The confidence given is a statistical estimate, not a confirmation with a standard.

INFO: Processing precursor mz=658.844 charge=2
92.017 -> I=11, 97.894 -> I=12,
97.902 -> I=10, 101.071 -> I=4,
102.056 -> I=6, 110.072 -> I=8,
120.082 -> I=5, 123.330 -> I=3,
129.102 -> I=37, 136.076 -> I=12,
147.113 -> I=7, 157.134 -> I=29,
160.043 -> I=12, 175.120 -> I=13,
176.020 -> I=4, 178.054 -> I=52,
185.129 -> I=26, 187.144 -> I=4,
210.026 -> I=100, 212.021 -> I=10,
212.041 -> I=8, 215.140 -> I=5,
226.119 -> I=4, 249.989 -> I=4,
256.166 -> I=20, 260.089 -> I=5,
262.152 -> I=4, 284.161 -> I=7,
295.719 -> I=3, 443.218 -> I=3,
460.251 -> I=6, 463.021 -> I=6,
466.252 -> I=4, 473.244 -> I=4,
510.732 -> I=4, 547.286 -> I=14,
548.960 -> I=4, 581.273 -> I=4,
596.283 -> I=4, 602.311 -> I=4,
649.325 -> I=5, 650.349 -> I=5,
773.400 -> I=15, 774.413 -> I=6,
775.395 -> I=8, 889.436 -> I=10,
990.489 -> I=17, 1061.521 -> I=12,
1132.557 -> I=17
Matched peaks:
- y1, 175.120
- y4, 460.251
- y5, 547.286
- y7, 775.395
- y8, 889.436
- y9, 990.489
- y10, 1061.521
- y11, 1132.557
- b2, 185.129
- b3, 256.166
- y4-NH3, 443.218
- a2, 157.134
- imm E, 102.056
What it could be:
1. ALAATNDISGVER [99%]
PTMs: none
Elemental formula: C54H93N17O21
Matched intensity: 31%
Cleavages seen: 8 of 12
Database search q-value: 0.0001
Observed mass: 1315.673 Da
Order taken from the database: A1-L2, D7-I8, G10-E12

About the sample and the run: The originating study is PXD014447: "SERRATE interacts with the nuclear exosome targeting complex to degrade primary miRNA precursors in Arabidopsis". The sample analysed here came from Arabidopsis thaliana. The sample was digested using trypsin. Instrument used: Q Exactive.